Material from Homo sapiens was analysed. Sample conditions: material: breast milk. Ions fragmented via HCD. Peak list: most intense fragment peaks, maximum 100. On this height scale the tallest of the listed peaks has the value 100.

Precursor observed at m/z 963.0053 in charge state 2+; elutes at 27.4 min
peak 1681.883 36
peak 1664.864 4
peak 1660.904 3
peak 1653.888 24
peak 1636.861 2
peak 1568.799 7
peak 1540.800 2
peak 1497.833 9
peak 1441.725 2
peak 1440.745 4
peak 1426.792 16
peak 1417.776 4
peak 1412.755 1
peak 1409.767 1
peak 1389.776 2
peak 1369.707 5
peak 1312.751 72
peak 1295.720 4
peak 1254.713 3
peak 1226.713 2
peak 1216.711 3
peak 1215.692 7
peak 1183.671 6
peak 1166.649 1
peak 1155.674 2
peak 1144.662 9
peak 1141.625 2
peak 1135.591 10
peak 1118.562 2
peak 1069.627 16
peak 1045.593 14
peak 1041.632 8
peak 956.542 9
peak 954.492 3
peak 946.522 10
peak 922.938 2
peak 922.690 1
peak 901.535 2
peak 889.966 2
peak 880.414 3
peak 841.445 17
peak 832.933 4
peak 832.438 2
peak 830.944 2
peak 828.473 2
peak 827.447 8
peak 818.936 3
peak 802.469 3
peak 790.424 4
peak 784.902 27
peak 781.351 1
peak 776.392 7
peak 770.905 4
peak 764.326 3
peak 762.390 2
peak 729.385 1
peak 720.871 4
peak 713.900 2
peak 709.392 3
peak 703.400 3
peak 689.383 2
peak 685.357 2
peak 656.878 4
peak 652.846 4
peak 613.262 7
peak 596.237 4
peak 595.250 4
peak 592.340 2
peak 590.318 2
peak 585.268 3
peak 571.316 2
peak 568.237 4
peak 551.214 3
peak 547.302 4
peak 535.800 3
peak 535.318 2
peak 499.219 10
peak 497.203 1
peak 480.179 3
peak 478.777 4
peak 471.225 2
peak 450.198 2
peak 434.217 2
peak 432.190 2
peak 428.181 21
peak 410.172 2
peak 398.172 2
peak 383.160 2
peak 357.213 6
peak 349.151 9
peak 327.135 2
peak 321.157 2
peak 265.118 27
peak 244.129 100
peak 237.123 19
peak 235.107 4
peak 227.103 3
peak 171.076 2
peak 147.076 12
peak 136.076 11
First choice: TYYANPAVVRPHAQIPQ
Confidence: 99%
Also possible: none
Calculated mass: 1923.9955 Da; Cleavages seen: 14 of 16; Species: Homo sapiens; Observed mass: 1923.996 Da; Order taken from the database: T1-Y2, P11-H12
Peak assignments: 147.076 (y(1)) | 244.129 (y(2)) | 357.213 (y(3)) | 790.424 (y(7)) | 946.522 (y(8)) | 1045.593 (y(9)) | 1144.662 (y(10)) | 1215.692 (y(11)) | 1312.751 (y(12)) | 656.878 (y(12)^2) | 1426.792 (y(13)) | 713.900 (y(13)^2) | 1497.833 (y(14)) | 1660.904 (y(15)) | 830.944 (y(15)^2) | 265.118 (b(2)) | 428.181 (b(3)) | 499.219 (b(4)) | 613.262 (b(5)) | 781.351 (b(7)) | 880.414 (b(8)) | 1135.591 (b(10)) | 1369.707 (b(12)) | 685.357 (b(12)^2) | 1440.745 (b(13)) | 720.871 (b(13)^2) | 1568.799 (b(14)) | 784.902 (b(14)^2) | 1681.883 (b(15)) | 841.445 (b(15)^2) | 889.966 (b(16)^2) | 227.103 (y(2)-17) | 1295.720 (y(12)-17) | 1409.767 (y(13)-17) | 410.172 (b(3)-18) | 595.250 (b(5)-18) | 596.237 (b(5)-17) | 764.326 (b(7)-17) | 1118.562 (b(10)-17) | 776.392 (b(14)-17^2) | 1664.864 (b(15)-17) | 832.438 (b(15)-18^2) | 832.933 (b(15)-17^2) | 237.123 (a(2)) | 471.225 (a(4)) | 585.268 (a(5)) | 1540.800 (a(14)) | 1653.888 (a(15)) | 954.492 (p-17^2) | 235.107 (int. YA) | 327.135 (int. YY) | 349.151 (int. YAN) | 398.172 (int. YYA) | 434.217 (int. PHAQ) | 547.302 (int. PHAQI) | 136.076 (immonium Y)